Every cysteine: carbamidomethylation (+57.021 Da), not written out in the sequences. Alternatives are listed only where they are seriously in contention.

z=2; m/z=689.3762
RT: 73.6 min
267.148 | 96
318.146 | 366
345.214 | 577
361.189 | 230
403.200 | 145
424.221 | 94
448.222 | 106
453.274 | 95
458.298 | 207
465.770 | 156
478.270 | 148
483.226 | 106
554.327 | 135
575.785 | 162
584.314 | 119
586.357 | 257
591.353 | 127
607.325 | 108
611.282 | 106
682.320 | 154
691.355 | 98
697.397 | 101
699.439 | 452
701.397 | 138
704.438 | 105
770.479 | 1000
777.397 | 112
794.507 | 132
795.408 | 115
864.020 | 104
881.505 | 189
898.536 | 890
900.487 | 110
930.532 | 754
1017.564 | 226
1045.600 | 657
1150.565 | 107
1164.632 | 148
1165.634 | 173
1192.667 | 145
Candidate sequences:
1. VNFSPEIIMLSK - 99%
PTMs: none | Formula: C63H104N14O18S | Share of listed intensity explained: 28% | Bonds covered: 6 of 11 | Observed mass: 1376.738 Da
Annotated peaks: 361.189 [b3+], 448.222 [b4+], 453.274 [internal-PEII], 465.770 [y8++], 478.270 [y4+], 584.314 [internal-PEIIM], 591.353 [y5+], 697.397 [internal-PEIIML], 704.438 [y6+], 900.487 [b8+], 930.532 [y8+], 1017.564 [y9+], 1164.632 [y10+], 1165.634 [y10+ M+1]

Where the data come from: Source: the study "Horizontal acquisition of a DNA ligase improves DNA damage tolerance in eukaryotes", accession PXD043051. Taxonomy: Adineta vaga. Sample details: material: whole animal soluble protein extract. Proteolytic enzyme: trypsin. Spectra were acquired on timsTOF Pro.